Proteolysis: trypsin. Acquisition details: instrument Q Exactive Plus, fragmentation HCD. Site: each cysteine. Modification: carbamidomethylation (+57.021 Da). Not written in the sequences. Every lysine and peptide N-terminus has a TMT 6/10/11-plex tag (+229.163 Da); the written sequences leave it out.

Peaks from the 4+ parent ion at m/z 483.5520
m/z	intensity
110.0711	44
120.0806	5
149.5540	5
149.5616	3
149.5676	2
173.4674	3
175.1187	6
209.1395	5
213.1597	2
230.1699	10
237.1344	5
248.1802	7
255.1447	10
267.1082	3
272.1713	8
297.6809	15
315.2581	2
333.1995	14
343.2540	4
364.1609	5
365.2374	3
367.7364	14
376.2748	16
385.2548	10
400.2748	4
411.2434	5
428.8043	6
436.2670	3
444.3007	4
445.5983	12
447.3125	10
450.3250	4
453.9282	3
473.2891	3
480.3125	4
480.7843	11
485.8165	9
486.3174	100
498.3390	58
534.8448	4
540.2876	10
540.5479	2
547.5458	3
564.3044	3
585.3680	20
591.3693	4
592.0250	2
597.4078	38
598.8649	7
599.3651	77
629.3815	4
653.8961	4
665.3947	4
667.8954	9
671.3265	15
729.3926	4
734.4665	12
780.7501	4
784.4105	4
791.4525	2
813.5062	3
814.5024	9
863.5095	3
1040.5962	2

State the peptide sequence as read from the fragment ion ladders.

The neutral mass calculated from the precursor m/z 483.5520 and charge 4+ is 1930.179 Da.

y series from the C-terminal end, starting value H2O + H+ (19.018):
y1 175.1187: +156.1009 = R
y2 272.1713: +97.0526 = P
y3 385.2548: +113.0835 = L/I
y4 498.3390: +113.0842 = L/I
y5 597.4078: +99.0688 = V
y6 734.4665: +137.0587 = H
y7 863.5095: +129.0430 = E
Final y -> MH+: 1067.68 = a gap that this step does not resolve

We read the b series from the N-terminus, starting from a proton (1.007):
b1 343.2540: +342.2467 = L/I with the terminal +229.16
b2 400.2748: +57.0208 = G

From b 400.2748, y 863.5095 and the neutral mass: 668.41 = a gap that this step does not resolve

What the steps support is LG<gap 668.41>EHVLLPR; they leave the rest open. Mass does not tell L from I, so L stands for either.

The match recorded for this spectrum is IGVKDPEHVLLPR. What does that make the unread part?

668.41 = VK(+229.16)DP (calculated 668.406)
Calculated mass 1930.177 Da; observed 1930.179 Da.

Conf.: 99%
Fragment annotation:
* 486.3174 = b5++
* 599.3651 = b7++
* 498.3390 = y4+
* 110.0711 = imm H
* 597.4078 = y5+
* 367.7364 = y6++
* 734.4665 = y6+
* 445.5983 = b8+++
* 480.7843 = y8++
* 255.1447 = y2-NH3+
* 385.2548 = y3+
* 230.1699 = whole tag
* 667.8954 = b8++
* 272.1713 = y2+
* 175.1187 = y1+
* 428.8043 = b4++
* 209.1395 = internal-HV-CO
* 364.1609 = internal-PEH
* 237.1344 = internal-HV
* 343.2540 = b1+
* 400.2748 = b2+
* 534.8448 = b6++
* 629.3815 = internal-GVKD
* 863.5095 = y7+
* 267.1082 = internal-EH
* 473.2891 = internal-KD
* 213.1597 = internal-VL
* 315.2581 = a1+